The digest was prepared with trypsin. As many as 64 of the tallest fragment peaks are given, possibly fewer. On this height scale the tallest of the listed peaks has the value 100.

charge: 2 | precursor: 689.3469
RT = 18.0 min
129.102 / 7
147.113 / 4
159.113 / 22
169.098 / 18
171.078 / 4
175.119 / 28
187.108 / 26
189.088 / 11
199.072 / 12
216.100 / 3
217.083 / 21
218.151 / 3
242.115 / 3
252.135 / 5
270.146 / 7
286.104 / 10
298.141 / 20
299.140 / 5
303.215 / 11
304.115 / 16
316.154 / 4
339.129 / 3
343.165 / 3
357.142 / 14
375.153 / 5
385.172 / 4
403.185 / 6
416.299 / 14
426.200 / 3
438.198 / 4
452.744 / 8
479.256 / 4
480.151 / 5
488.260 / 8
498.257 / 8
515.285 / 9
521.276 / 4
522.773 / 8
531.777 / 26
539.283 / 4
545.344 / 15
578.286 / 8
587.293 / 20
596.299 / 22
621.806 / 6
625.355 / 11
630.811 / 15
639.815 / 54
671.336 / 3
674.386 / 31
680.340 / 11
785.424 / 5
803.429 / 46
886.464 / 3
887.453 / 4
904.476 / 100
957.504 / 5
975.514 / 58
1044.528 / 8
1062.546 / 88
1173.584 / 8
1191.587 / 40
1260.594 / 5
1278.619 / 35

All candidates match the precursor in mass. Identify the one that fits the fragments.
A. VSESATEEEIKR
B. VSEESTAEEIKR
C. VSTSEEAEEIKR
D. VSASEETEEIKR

The peptide is VSESATEEEIKR (A). Matched b and y ion counts: 19 for A, 13 for B, 10 for C and 12 for D.

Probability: 0.99
Peak annotations: 159.113 is a2; 169.098 is b2-H2O; 175.119 is y1; 187.108 is b2; 189.088 is int SE-CO; 199.072 is int SE-H2O; 217.083 is int SE; 286.104 is int SES-H2O; 298.141 is b3-H2O; 303.215 is y2; 304.115 is int SES; 316.154 is b3; 375.153 is int SESA; 385.172 is b4-H2O; 403.185 is b4; 416.299 is y3; 452.744 is y7++; 479.256 is y8-H2O++; 488.260 is y8++; 522.773 is y9-H2O++; 531.777 is y9++; 545.344 is y4; 587.293 is y10-H2O++; 596.299 is y10++; 630.811 is y11-H2O++; 639.815 is y11++; 674.386 is y5; 680.340 is parent-H2O++; 785.424 is y6-H2O; 803.429 is y6; 886.464 is y7-H2O; 887.453 is y7-NH3; 904.476 is y7; 957.504 is y8-H2O; 975.514 is y8; 1044.528 is y9-H2O; 1062.546 is y9; 1173.584 is y10-H2O; 1191.587 is y10; 1278.619 is y11